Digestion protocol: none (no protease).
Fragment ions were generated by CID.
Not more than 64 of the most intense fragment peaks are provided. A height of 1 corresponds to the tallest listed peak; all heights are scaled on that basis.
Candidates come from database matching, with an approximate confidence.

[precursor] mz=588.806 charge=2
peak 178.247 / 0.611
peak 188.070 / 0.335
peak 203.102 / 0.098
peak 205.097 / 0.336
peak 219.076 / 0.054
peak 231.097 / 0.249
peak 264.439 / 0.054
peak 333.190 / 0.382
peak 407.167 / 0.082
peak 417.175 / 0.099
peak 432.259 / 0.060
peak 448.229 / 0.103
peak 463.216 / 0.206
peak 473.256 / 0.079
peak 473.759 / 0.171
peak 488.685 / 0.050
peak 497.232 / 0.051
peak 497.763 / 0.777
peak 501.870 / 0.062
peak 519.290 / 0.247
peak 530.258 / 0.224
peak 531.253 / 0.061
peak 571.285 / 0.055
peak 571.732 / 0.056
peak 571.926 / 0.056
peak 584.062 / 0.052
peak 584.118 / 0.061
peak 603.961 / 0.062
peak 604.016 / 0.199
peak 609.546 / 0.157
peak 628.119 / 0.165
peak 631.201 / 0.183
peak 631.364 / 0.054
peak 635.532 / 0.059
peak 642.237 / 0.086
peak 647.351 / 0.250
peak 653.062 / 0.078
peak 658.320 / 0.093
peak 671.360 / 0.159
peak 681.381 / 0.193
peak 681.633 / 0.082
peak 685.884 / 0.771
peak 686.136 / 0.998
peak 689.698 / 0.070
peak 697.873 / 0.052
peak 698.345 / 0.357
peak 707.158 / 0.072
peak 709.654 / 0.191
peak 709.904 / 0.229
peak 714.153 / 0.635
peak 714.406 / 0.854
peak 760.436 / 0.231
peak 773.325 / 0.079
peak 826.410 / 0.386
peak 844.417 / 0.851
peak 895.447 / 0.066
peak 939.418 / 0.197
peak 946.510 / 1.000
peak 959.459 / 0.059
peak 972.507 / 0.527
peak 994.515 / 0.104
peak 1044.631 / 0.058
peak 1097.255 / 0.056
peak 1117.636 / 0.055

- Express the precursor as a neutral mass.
  The expression (m/z − 1.00728) × 2 evaluates to 1175.597 Da.

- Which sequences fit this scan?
  TEWLQSVKW (prob. 99%)

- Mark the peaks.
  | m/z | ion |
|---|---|
| 946.510 | y7 |
| 844.417 | b7 |
| 972.507 | b8 |
| 826.410 | b7-18 |
| 333.190 | y2 |
| 205.097 | y1 |
| 647.351 | y5 |
| 231.097 | b2 |
| 519.290 | y4 |
| 760.436 | y6 |
| 530.258 | b4 |
| 473.759 | y7^2 |
| 417.175 | b3 |
| 203.102 | a2 |
| 658.320 | b5 |
| 432.259 | y3 |

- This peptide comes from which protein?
  Probable ATP-dependent RNA helicase DDX60 (DDX60, Q8IY21), residues 928 to 936.

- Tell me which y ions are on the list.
  y1, y2, y3, y4, y5, y6 and y7.